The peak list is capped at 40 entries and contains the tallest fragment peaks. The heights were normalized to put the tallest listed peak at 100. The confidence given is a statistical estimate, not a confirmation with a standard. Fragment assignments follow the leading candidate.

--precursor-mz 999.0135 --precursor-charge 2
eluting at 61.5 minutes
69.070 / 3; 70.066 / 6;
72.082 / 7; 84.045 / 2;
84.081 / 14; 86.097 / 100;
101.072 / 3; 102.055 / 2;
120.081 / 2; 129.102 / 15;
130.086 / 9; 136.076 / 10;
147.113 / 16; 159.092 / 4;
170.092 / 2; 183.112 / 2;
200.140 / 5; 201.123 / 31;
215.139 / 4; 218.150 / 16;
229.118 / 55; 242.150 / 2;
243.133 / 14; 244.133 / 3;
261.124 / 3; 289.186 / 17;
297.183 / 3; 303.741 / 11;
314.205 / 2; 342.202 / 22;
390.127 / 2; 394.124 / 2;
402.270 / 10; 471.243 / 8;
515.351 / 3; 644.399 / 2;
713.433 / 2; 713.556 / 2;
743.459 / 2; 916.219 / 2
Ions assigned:
- y1+, 147.113
- y2+, 218.150
- y3+, 289.186
- y4+, 402.270
- y5+, 515.351
- y6+, 644.399
- y7+, 743.459
- b2+, 229.118
- b3+, 342.202
- b4+, 471.243
- y1-H2O+, 129.102
- y1-NH3+, 130.086
- y2-H2O+, 200.140
- a2+, 201.123
- a3+, 314.205
- internal IE-CO, 215.139
- internal IE, 243.133
- internal YDD, 394.124
- immonium V, 72.082
- immonium E-H2O, 84.045
- immonium K-NH3, 84.081
- immonium L/I, 86.097
- immonium E, 102.055
- immonium F, 120.081
- immonium Y, 136.076
Top hit: DLIEYDDFDKVEILAAK (almost certain, 99%)
Modified residues: none; Error: +4.2 ppm; Intensity explained: 88%; Bond coverage: 10 of 16; Neutral mass: 1996.012 Da; Residues whose order the peaks leave open: D1-L2, Y5-K10

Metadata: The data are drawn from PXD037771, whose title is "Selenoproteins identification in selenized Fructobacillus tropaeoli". Source species: Fructobacillus tropaeoli. Sample details: strain: CRL 2034; material: cell-free extract; medium: MRSf; time: 24 h growth; extract: size-exclusion chromatography selenium peak fraction, trypsin digest. Enzyme: trypsin. Precursors were fragmented using HCD; instrument: Q Exactive HF.